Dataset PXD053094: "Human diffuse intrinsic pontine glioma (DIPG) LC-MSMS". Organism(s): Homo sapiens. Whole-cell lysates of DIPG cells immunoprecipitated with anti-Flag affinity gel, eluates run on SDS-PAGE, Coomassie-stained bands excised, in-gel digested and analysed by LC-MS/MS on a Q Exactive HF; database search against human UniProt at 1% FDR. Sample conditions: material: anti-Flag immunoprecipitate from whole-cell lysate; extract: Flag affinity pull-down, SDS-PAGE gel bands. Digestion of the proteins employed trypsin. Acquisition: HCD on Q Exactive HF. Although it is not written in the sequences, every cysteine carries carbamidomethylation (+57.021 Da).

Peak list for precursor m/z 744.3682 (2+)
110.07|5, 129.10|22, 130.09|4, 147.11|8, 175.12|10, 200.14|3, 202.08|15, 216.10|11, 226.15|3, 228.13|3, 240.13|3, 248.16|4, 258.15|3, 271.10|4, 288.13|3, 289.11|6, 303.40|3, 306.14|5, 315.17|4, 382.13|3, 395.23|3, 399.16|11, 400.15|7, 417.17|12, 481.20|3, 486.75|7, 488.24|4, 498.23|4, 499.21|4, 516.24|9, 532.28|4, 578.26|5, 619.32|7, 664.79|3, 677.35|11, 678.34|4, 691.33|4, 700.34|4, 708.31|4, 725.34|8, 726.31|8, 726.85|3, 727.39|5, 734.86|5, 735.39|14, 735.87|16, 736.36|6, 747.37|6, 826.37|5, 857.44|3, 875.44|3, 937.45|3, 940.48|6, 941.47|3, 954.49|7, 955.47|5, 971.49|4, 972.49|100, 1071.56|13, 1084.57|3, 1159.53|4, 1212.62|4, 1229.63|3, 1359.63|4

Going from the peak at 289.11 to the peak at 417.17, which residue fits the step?
Observed difference: 128.06. Matching residue: glutamine (Q). Residue mass: 128.06.

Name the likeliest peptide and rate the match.
SNSQVPQQSHFTK [firm]

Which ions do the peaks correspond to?
y1 +K	147.11
y2 +T	248.16
y3 +F	395.23
y4 +H	532.28
y5 +S	619.32
y6 +Q	747.37
y7 +Q	875.44
y8 +P	972.49
y8^2+	486.75
y9 +V	1071.56
b2 +SN	202.08
b3 +S	289.11
b4 +Q	417.17
b5 +V	516.24
y1-H2O	129.10
y1-NH3	130.09
y8-H2O	954.49
y8-NH3	955.47
b3-H2O	271.10
b4-H2O	399.16
b4-NH3	400.15
b5-H2O	498.23
b5-NH3	499.21
a5	488.24
internal QV-CO	200.14
internal SQ	216.10
internal QV	228.13
internal SQV	315.17
internal PQQSHF	725.34
immonium H	110.07

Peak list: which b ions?
b2, b3, b4 and b5.

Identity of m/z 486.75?
That peak, m/z 486.75, is y8^2+: the last 8 residues (PQQSHFTK), charge 2+.

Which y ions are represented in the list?
y1, y2, y3, y4, y5, y6, y7, y8 and y9.